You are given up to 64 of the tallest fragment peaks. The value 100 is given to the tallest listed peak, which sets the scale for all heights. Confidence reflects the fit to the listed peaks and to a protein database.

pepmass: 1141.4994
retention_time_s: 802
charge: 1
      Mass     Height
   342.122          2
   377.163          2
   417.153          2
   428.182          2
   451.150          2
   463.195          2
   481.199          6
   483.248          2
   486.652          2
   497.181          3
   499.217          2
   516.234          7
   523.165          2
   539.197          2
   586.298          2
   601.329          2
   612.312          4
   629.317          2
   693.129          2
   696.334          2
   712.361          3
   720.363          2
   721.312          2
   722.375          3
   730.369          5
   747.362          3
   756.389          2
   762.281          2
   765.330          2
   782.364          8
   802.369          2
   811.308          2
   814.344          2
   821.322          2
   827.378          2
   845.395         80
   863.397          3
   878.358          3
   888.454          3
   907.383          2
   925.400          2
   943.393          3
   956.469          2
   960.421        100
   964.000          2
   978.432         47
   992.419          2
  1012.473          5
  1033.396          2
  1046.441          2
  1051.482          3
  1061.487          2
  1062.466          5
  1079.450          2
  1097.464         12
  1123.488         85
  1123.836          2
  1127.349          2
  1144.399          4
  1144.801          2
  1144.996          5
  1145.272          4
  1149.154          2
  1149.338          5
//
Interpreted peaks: y6 (782.364) | b4 (516.234) | b5 +L (629.317) | b6 +T (730.369) | b7 +D (845.395) | b8 +D (960.421) | y6-17 (765.330) | b4-17 (499.217) | b6-18 (712.361) | b7-18 (827.378) | b8-17 (943.393) | a5 (601.329) | parent-18 (1123.488)
Leading candidate: ETERLTDDY, confident
PTMs: none | Calculated mass: 1140.4935 Da | Explained intensity: 62% | Bonds covered: 6 of 8 | Measured neutral mass: 1140.492 Da

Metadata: Sample: Homo sapiens. No protease step here; the peptides were measured undigested. The spectra were recorded on Bruker Daltonics timsTOF series.